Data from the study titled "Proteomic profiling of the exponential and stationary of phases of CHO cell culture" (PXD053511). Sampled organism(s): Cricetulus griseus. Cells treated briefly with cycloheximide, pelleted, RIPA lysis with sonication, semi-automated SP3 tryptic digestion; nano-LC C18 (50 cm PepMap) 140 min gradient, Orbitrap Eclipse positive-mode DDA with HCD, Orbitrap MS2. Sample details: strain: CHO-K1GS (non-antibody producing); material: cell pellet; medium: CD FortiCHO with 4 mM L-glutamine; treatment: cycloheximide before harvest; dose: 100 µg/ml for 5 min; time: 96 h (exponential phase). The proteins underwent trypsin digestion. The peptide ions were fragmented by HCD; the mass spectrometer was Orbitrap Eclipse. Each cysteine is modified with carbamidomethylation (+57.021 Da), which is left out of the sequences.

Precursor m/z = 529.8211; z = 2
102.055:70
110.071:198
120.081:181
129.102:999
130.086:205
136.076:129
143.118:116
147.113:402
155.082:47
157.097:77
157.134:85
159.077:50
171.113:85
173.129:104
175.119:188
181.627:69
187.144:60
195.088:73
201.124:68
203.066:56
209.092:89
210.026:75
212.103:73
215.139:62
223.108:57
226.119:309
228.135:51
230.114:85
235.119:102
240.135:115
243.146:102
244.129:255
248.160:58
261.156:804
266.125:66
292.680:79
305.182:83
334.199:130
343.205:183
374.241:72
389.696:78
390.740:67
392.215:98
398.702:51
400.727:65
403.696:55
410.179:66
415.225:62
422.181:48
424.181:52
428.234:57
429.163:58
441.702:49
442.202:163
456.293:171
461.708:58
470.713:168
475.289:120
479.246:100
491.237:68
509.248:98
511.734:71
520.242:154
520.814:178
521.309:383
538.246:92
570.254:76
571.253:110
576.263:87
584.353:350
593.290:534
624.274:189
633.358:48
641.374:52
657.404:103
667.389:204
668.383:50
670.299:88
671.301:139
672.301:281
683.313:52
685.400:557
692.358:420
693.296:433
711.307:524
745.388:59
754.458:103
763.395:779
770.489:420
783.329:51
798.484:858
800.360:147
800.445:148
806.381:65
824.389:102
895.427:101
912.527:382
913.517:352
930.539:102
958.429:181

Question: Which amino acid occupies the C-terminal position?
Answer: K, that is, lysine.

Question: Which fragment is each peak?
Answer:
147.113 y1 +K
261.156 y2 +N
374.241 y3 +I
475.289 y4 +T
456.293 b4
584.353 b5 +Q
292.680 b5++
685.400 b6 +T
798.484 b7 +I
912.527 b8 +N
129.102 y1-H2O
130.086 y1-NH3
243.146 y2-H2O
244.129 y2-NH3
667.389 b6-H2O
334.199 b6-H2O++
390.740 b7-H2O++
657.404 a6
770.489 a7
520.814 p-H2O++
521.309 p-NH3++

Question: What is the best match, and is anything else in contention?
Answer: RSVLQTINK
Match probability: 99%
Probably co-isolated: GHAGSVDSIAVNSSGTK [z=3] - b2 195.088, y2 248.160, b3 266.125, y3 305.182, y4 392.215, b5 410.179, y5 479.246, b6 509.248, y6 593.290, b7 624.274, y7 692.358, b8 711.307, y8 763.395, b9 824.389, b10 895.427